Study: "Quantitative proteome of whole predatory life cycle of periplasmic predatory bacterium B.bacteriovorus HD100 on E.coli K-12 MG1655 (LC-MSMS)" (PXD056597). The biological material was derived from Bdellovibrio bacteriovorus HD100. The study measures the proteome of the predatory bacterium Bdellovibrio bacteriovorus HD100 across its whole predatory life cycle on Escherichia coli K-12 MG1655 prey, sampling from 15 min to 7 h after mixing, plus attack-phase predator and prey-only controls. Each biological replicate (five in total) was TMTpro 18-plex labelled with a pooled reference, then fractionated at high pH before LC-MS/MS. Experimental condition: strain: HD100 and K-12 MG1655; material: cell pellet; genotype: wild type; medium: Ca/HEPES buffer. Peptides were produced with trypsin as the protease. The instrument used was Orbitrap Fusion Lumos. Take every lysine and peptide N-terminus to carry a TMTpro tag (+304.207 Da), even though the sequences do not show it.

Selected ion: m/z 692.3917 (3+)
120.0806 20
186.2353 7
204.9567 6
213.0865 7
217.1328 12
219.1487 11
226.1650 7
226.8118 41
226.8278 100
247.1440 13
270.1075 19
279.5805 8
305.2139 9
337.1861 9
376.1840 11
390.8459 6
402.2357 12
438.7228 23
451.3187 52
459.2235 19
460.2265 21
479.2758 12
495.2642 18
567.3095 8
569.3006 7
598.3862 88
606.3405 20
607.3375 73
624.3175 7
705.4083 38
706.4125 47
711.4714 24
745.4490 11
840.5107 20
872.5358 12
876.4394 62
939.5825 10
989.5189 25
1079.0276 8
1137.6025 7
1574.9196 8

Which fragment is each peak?
451.3187 -> y1 +K, 226.1650 -> y1++, 598.3862 -> y2 +F, 711.4714 -> y3 +I, 840.5107 -> y4 +E, 939.5825 -> y5 +V, 479.2758 -> b2 +SS, 607.3375 -> b3 +Q, 876.4394 -> b6 +PDG, 989.5189 -> b7 +I, 213.0865 -> internal-PD, 219.1487 -> internal-FV-CO, 247.1440 -> internal-FV, 270.1075 -> internal-PDG, 376.1840 -> internal-FVE, 120.0806 -> imm(F), 305.2139 -> whole tag

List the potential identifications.
SSQPDGIFVEIFK
Certainty: 99%

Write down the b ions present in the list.
b2, b3, b6 and b7.

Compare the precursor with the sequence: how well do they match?
Using the theoretical m/z of 692.3938, one obtains an error of -3.0 ppm.

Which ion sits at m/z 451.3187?
You are looking at y1 at m/z 451.3187, which corresponds to the last residue (K), charge 1+.

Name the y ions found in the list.
y1, y2, y3, y4 and y5.